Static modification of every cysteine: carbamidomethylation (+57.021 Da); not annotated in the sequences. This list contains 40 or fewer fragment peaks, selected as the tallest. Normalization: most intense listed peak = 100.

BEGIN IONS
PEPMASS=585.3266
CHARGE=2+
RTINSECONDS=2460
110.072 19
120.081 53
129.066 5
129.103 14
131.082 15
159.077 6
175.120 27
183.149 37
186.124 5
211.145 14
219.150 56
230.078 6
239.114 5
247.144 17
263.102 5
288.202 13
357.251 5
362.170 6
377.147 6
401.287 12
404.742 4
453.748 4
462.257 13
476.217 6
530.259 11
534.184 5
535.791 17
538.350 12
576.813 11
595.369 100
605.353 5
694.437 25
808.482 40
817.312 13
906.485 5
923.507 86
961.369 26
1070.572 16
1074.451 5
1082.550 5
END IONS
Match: VFDNVGHLIR [99%]
Modifications: none; Theoretical neutral mass: 1168.6353 Da; Precursor error: +2.9 ppm; Explained intensity: 76%; Source protein: SHC-transforming protein 4 (SHC4, Q6S5L8); Location: 586-595; Species: Homo sapiens; Neutral mass: 1168.639 Da; Stretches of unproven order: none
Peaks accounted for: 110.072 immonium H, 120.081 immonium F, 175.120 y1, 219.150 a2, 230.078 int. DN, 247.144 b2, 263.102 int. FD, 288.202 y2, 362.170 b3, 377.147 int. FDN, 401.287 y3, 404.742 y7^2, 453.748 y8-NH3^2, 462.257 y8^2, 476.217 b4, 535.791 y9^2, 538.350 y4, 576.813 precursor-NH3^2, 595.369 y5, 694.437 y6, 808.482 y7, 906.485 y8-NH3, 923.507 y8, 1070.572 y9

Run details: Organism: Homo sapiens. Fragmentation technique: HCD.